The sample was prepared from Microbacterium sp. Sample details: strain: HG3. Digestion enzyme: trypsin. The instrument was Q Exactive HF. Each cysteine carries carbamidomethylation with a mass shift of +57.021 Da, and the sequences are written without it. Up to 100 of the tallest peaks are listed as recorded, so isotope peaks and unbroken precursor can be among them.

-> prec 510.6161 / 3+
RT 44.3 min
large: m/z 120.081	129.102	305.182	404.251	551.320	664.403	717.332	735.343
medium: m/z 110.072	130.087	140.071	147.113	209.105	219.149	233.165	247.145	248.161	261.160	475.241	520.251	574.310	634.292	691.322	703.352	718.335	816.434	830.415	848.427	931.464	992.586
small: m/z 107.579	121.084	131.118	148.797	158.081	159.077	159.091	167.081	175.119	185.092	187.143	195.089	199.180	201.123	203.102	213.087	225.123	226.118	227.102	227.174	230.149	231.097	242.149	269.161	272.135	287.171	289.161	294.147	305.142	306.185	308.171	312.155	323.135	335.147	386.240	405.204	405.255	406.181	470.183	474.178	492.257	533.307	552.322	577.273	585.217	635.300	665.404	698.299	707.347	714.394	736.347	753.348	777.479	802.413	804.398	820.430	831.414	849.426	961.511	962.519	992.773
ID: ETVAHGGTILFVGTK - 99%
PTMs: none | Chemical formula: C69H112N18O21 | Calculated mass: 1528.8249 Da | Backbone bonds with an ion: 9 of 14 | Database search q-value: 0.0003 | Measured neutral mass: 1528.826 Da
Fragment assignments:
110.072 → imm(H)
120.081 → imm(F)
121.084 → imm(F) isotope
129.102 → y1-H2O
130.087 → y1-NH3
147.113 → y1
159.077 → internal GT
195.089 → internal HG
199.180 → internal IL-CO
201.123 → internal TV
203.102 → a2
209.105 → internal AH
213.087 → b2-H2O
219.149 → internal FV-CO
227.174 → internal IL
230.149 → y2-H2O
231.097 → b2
233.165 → internal LF-CO
247.145 → internal FV
248.161 → y2
261.160 → internal LF
287.171 → y3-H2O
305.182 → y3
306.185 → y3 isotope
308.171 → internal VAH
312.155 → b3-H2O
386.240 → y4-H2O
404.251 → y4
405.255 → y4 isotope
520.251 → b5-H2O
533.307 → y5-H2O
551.320 → y5
552.322 → y5 isotope
577.273 → b6-H2O
634.292 → b7-H2O
635.300 → b7-H2O isotope
664.403 → y6
665.404 → y6 isotope
735.343 → b8-H2O
736.347 → b8-H2O isotope
753.348 → b8
777.479 → y7
848.427 → b9-H2O
849.426 → b9-H2O isotope
961.511 → b10-H2O
962.519 → b10-H2O isotope
992.586 → y10
Apparently also in the isolation window: IQDDKDLEVWNR, charge 3, m/z 510.92; its peaks: y1 175.119, b2 242.149, y2 289.161, y3 475.241, y4 574.310, y5 703.352, y6 816.434, y7 931.464